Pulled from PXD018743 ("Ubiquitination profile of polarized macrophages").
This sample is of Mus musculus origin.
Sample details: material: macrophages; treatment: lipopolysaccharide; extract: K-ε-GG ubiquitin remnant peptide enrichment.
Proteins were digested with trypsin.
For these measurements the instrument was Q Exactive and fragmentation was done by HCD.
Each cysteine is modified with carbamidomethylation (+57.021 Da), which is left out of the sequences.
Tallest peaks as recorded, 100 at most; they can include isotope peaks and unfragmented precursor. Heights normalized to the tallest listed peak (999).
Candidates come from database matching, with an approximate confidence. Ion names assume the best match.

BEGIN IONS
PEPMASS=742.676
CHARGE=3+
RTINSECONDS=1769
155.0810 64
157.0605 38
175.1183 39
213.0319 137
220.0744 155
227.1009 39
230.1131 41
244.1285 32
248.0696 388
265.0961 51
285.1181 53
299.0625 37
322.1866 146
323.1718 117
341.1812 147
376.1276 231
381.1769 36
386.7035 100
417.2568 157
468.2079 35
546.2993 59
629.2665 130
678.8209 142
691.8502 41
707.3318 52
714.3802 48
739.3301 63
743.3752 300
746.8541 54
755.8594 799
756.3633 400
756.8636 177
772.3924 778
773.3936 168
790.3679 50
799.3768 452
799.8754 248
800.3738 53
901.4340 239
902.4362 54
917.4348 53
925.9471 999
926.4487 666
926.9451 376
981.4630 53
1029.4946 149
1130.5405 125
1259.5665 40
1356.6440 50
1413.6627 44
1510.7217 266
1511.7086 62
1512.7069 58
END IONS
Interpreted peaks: 175.12 [y1 +R], 417.26 [y2 +K(gg)], 546.30 [y3 +E], 772.39 [y5 +PE], 386.70 [y5++], 901.43 [y6 +E], 1029.49 [y7 +Q], 1130.54 [y8 +T], 1356.64 [y10 +PE], 678.82 [y10++], 1413.66 [y11 +G], 707.33 [y11++], 1510.72 [y12 +P], 755.86 [y12++], 799.38 [y13++ +S], 925.95 [y16++ +PGV], 248.07 [b2 +SC], 376.13 [b3 +Q], 629.27 [b6 +PGV], 746.85 [y12-H2O++], 790.37 [y13-H2O++], 917.43 [y16-NH3++], 981.46 [y17-NH3++], 220.07 [a2], 155.08 [int. PG], 227.10 [int. PE], 230.11 [int. TQ], 244.13 [int. GVS], 341.18 [int. PGVS], 381.18 [int. PGPE], 756.36 [y12++ isotope], 756.86 [y12++ 2nd isotope], 773.39 [y5 isotope], 799.88 [y13++ isotope], 800.37 [y13++ 2nd isotope], 902.44 [y6 isotope], 926.45 [y16++ isotope], 926.95 [y16++ 2nd isotope]
Leading candidate: SCQPGVSPGPETQEPEEK(gg)R, probability 0.99
Share of listed intensity explained: 87%
Bond coverage: 13 of 18
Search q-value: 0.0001
Species: Mus musculus
Measured neutral mass: 2225.006 Da
Residues the ladder does not order: S1-C2, P4-V6, P10-E11, P15-E16